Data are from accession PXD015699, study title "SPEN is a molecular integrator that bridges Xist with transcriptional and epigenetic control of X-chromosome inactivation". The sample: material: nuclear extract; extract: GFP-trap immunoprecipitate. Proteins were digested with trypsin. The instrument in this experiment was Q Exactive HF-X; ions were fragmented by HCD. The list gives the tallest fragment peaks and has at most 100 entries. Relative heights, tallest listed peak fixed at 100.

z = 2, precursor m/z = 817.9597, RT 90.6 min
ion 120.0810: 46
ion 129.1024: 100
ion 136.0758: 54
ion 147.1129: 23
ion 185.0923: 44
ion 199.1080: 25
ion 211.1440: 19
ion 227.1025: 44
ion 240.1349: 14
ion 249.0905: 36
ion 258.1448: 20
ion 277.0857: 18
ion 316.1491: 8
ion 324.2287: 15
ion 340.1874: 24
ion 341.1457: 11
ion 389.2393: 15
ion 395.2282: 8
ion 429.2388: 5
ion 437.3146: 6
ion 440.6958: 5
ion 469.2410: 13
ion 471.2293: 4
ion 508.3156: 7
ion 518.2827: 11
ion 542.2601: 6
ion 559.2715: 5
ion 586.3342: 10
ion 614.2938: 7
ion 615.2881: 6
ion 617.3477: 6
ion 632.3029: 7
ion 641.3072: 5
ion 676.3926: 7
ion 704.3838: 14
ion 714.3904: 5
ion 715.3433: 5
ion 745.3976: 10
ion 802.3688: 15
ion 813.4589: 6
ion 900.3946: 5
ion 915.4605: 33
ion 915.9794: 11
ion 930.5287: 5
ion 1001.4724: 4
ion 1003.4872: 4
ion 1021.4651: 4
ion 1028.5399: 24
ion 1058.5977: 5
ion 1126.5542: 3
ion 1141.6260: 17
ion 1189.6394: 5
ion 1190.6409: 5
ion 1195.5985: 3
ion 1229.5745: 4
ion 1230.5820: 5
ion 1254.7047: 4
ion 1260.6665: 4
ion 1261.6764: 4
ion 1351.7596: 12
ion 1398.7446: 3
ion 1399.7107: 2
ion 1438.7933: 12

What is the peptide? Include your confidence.
VPSPILIISYETFR
Estimated probability: 0.99

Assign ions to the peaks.
* 136.0758 = Imm-Y
* 120.0810 = Imm-F
* 915.4605 = y7
* 1028.5399 = y8
* 1141.6260 = y9
* 802.3688 = y6
* 324.2287 = int PIL
* 1351.7596 = y11
* 1438.7933 = y12
* 395.2282 = int PSPI
* 508.3156 = int PSPIL
* 676.3926 = y11²⁺
* 437.3146 = int PILI
* 715.3433 = y5
* 1254.7047 = y10